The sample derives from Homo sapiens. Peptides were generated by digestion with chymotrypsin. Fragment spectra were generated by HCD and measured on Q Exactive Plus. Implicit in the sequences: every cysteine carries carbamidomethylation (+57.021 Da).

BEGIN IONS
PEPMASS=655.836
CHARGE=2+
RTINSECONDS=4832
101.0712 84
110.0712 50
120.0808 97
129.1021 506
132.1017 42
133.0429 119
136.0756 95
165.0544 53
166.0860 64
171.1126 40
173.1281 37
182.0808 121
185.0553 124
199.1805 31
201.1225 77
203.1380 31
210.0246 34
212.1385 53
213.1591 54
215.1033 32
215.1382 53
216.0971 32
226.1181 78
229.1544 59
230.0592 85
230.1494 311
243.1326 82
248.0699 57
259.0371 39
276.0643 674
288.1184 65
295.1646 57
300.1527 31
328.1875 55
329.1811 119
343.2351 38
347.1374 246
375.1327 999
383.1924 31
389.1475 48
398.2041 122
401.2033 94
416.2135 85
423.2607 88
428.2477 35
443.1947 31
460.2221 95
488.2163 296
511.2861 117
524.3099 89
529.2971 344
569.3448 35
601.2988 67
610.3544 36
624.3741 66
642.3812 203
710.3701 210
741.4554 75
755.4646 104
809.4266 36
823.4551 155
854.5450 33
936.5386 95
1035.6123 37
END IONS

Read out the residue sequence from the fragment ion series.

Charge 2+ and m/z 655.836 put the neutral mass of the precursor at 1309.657 Da.

y ladder, starting at 19.018 for water plus a proton, read from the C-terminus:
y1 182.0808: +163.0630 = Y
y2 295.1646: +113.0838 = L/I
y3 423.2607: +128.0961 = K
y4 524.3099: +101.0492 = T
y? 710.3701: +186.0602 = a gap that fits W, or A + D, or E + G (order open)
y? 823.4551: +113.0850 = L/I
y? 936.5386: +113.0835 = L/I
y? 1035.6123: +99.0737 = V
Last y ion to whole peptide (MH+): 275.05 = a gap that fits C(+57.02) + D (order open)

b series, read from the N-terminus, beginning at a proton (1.007):
b2 276.0643: +275.0570 = a gap that fits C(+57.02) + D (order open)
b3 375.1327: +99.0684 = V
b4 488.2163: +113.0836 = L/I
b5 601.2988: +113.0825 = L/I

That gives [275.0570 Da]VLL[186.0602 Da]TKLY; these steps do not settle the rest. Each L may be isoleucine.

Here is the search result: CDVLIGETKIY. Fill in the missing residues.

C(cam)D accounts for the 275.0570 gap (calc. 275.058).
GE accounts for the 186.0602 gap (calc. 186.064).
Its calculated mass is 1309.659 Da, and the precursor gives 1309.657.

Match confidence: 0.99
What each peak is: y1 at 182.0808, y2 at 295.1646, y3 at 423.2607, y4 at 524.3099, y6 at 710.3701, y7 at 823.4551, y8 at 936.5386, y9 at 1035.6123, b2 at 276.0643, b3 at 375.1327, b4 at 488.2163, b5 at 601.2988, a1 at 133.0429, a2 at 248.0699, a3 at 347.1374, a4 at 460.2221, IG internal at 171.1126, TK-H2O internal at 212.1385, VL internal at 213.1591, DV internal at 215.1033, TK internal at 230.1494, GET internal at 288.1184, IGE internal at 300.1527, DVL internal at 328.1875, TKI internal at 343.2351, IGET internal at 401.2033, GETK internal at 416.2135, immonium Y at 136.0756